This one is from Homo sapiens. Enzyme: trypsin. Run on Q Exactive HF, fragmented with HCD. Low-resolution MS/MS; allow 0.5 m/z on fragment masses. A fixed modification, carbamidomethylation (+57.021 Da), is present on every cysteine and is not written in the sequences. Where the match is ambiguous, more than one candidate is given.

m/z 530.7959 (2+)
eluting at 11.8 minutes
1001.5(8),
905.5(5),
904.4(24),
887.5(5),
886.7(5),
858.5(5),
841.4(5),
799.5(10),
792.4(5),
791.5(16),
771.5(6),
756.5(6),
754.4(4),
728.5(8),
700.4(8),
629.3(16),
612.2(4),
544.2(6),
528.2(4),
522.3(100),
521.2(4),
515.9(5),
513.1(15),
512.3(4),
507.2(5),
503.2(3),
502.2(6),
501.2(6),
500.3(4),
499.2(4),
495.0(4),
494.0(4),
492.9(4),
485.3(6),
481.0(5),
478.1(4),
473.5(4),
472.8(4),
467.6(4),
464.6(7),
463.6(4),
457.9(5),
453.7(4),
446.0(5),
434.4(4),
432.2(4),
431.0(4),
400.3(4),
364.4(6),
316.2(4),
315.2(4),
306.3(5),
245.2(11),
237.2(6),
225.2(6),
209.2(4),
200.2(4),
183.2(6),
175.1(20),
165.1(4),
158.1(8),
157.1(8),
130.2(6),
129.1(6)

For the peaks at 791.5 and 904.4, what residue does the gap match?
The distance between the peaks is 112.9, which fits the residue mass of leucine or isoleucine (L/I), 113.1.

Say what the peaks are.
{"175.1": "y1 +R", "432.2": "y4 +VAS", "791.5": "y8", "904.4": "y9 +L", "629.3": "b6", "728.5": "b7 +V", "799.5": "b8 +A", "157.1": "y1-H2O", "158.1": "y1-NH3", "245.2": "y2-NH3", "129.1": "a1", "700.4": "a7", "771.5": "a8", "858.5": "a9", "792.4": "y8 isotope", "905.5": "y9 isotope"}

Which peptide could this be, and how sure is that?
RLGSSQVASR (0.99)

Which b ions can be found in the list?
b6, b7 and b8.

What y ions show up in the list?
y1, y4, y8 and y9.